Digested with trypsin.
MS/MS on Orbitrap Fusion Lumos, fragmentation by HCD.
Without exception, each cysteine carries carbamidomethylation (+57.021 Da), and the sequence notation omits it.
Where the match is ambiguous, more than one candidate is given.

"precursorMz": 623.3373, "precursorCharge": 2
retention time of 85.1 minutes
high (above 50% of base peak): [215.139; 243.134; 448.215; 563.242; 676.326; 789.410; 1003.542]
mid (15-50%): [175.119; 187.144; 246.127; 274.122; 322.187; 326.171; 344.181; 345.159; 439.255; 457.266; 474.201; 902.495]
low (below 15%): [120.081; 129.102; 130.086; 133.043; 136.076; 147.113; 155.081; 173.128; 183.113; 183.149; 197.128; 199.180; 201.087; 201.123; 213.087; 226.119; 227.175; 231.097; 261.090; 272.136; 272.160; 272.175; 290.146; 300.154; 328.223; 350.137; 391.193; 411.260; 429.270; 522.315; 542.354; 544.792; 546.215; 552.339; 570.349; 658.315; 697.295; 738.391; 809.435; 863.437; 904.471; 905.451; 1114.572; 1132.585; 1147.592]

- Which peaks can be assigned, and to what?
  175.119 is y1, 290.146 is y2, 391.193 is y3, 448.215 is y4, 563.242 is y5, 676.326 is y6, 789.410 is y7, 902.495 is y8, 1003.542 is y9, 1132.585 is y10, 243.134 is b2, 344.181 is b3, 457.266 is b4, 570.349 is b5, 272.136 is y2-H2O, 546.215 is y5-NH3, 658.315 is y6-H2O, 1114.572 is y10-H2O, 326.171 is b3-H2O, 439.255 is b4-H2O, 552.339 is b5-H2O, 215.139 is a2, 429.270 is a4, 542.354 is a5, 199.180 is IL-CO internal, 213.087 is ET-H2O internal, 227.175 is IL internal, 231.097 is ET internal, 328.223 is TIL internal

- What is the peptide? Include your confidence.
  * IETILLN(+0.98)GTDR 99%

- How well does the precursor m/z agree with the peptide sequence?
  Referenced to the computed m/z of 623.3379, the error is -1.0 ppm.

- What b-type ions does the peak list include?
  b2, b3, b4 and b5.

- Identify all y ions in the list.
  y1, y2, y3, y4, y5, y6, y7, y8, y9 and y10.